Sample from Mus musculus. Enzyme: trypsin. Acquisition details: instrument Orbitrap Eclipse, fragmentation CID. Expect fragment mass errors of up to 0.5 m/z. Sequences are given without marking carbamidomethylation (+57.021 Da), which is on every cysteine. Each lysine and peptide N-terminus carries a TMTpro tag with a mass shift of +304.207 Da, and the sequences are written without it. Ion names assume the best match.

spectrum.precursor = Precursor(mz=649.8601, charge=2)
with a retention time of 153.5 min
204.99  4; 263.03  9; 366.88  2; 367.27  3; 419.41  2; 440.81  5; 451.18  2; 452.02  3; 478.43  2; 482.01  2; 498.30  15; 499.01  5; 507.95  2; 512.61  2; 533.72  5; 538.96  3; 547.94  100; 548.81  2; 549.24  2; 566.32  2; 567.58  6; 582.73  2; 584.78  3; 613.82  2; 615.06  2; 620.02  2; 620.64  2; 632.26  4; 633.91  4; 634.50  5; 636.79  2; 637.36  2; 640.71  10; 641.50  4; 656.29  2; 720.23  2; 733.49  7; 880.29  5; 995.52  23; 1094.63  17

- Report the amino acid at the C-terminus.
  W = tryptophan.

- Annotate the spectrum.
  y1+ 204.99, b2+ 549.24, b4+ 733.49, b5+ 880.29, b6+ 995.52, b7+ 1094.63, p-H2O++ 640.71

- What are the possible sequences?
  IMALFDVW
Est. probability: 99%
Next best: none